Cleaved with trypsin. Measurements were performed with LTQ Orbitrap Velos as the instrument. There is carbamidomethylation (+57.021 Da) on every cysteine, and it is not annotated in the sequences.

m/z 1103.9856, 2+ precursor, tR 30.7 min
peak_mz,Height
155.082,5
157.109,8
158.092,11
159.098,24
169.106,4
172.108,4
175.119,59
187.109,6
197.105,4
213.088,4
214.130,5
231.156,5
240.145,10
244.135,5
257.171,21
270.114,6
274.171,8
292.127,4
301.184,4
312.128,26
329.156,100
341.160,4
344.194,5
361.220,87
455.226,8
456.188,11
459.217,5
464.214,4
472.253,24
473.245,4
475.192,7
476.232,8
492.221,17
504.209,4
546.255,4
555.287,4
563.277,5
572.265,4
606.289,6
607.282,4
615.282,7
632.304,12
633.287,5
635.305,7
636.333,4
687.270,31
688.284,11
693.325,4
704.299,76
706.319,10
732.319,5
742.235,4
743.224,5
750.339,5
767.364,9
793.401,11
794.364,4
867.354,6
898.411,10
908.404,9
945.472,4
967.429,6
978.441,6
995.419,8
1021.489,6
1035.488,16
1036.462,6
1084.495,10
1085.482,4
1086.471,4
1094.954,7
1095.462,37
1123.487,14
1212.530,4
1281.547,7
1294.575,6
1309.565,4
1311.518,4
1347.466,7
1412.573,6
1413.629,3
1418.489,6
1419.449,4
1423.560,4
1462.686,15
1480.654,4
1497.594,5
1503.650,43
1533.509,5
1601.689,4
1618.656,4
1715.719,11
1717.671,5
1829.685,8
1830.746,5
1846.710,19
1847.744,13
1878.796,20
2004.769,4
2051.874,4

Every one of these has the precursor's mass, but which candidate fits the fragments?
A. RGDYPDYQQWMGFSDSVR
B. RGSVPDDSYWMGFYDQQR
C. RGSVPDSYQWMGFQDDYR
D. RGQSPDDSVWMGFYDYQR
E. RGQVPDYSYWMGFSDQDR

A, RGDYPDYQQWMGFSDSVR. Matches (b and y ions) = 19 for A, 5 for B, 2 for C, 3 for D and 3 for E.

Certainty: very strong
What each peak is:
* 157.109 = y1-H2O
* 158.092 = y1-NH3
* 175.119 = y1
* 187.109 = int. SV
* 197.105 = b2-NH3
* 213.088 = int. PD
* 214.130 = b2
* 292.127 = int. YQ
* 312.128 = b3-NH3
* 329.156 = b3
* 344.194 = y3-NH3
* 361.220 = y3
* 459.217 = y4-NH3
* 475.192 = b4-NH3
* 492.221 = b4
* 504.209 = int. PDYQ
* 546.255 = y5-NH3
* 563.277 = y5
* 687.270 = b6-NH3
* 693.325 = y6-NH3
* 704.299 = b6
* 750.339 = y7-NH3
* 767.364 = y7
* 867.354 = b7
* 898.411 = y8
* 967.429 = a8
* 995.419 = b8
* 1084.495 = y9
* 1095.462 = precursor-NH3(2+)
* 1123.487 = b9
* 1212.530 = y10
* 1309.565 = b10
* 1423.560 = b11-NH3
* 1497.594 = b12
* 1503.650 = y12
* 1601.689 = y13-NH3
* 1715.719 = y14
* 1878.796 = y15